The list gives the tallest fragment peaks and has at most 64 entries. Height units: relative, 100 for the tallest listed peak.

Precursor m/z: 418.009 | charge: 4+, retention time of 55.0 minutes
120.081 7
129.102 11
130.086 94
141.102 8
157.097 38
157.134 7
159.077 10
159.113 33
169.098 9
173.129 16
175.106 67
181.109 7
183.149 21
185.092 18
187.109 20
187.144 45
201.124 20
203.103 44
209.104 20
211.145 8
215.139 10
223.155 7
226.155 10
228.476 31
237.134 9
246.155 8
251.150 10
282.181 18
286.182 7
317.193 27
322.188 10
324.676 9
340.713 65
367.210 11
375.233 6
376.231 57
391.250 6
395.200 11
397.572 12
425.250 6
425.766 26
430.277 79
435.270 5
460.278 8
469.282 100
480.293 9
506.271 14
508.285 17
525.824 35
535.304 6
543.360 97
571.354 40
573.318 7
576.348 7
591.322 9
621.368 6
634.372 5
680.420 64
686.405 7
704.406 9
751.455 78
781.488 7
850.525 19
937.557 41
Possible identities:
- VHGPLSLLAPLPAAGKK (prob. 90%)
Mods: none; Explained intensity: 13%; Bond coverage: 5 of 16; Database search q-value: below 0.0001; Source protein: Zinc finger protein 579 (ZNF579, Q8NAF0); Measured neutral mass: 1668.007 Da; Stretches of unproven order: V1-H2, G3-S6, L8-A9, P10-L11, P12-K17
Peak labels:
| m/z | ion |
|---|---|
| 129.102 | y1-H2O |
| 130.086 | y1-NH3 |
| 237.134 | b2 |
| 286.182 | y6²⁺ |
| 391.250 | y8²⁺ |
| 571.354 | y6 |
| 573.318 | b6-H2O |
| 591.322 | b6 |
| 704.406 | b7 |
| 781.488 | y8 |

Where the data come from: The origin of the sample is Homo sapiens. Sample details: strain: HEK-293T; material: nuclear extract; extract: mNeonGreen-Trap immunoprecipitation. The proteins were cleaved with trypsin. For these measurements the instrument was Orbitrap Exploris 480 and fragmentation was done by HCD.